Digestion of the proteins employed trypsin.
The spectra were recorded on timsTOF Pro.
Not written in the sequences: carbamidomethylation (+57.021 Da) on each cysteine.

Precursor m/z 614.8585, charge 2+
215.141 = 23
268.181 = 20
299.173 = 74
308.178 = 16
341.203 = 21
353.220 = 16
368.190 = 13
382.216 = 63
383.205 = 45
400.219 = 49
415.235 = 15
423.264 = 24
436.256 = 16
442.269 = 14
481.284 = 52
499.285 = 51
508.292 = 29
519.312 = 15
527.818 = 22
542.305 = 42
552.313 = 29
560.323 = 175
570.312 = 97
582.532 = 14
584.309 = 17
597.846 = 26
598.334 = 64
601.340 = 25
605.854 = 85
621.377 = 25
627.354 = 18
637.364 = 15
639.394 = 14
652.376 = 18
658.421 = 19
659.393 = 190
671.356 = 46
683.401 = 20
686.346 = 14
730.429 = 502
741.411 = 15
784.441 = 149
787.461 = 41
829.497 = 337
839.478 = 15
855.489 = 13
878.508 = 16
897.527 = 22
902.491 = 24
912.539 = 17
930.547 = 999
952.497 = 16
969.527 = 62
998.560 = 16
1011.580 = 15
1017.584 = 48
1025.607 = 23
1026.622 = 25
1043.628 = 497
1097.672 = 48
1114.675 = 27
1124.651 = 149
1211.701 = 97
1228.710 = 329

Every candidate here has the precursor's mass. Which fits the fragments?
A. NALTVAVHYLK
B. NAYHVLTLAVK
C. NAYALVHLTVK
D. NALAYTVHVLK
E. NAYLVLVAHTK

A fits best.

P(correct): 99%
Annotation: 215.141 = internal LT, 299.173 = b3, 382.216 = b4-H2O, 400.219 = b4, 423.264 = y3, 481.284 = b5-H2O, 499.285 = b5, 552.313 = b6-H2O, 560.323 = y4, 605.854 = precursor-H2O++, 652.376 = b7-NH3, 659.393 = y5, 730.429 = y6, 829.497 = y7, 912.539 = y8-H2O, 930.547 = y8, 952.497 = b9-NH3, 969.527 = b9, 1025.607 = y9-H2O, 1043.628 = y9, 1114.675 = y10, 1228.710 = precursor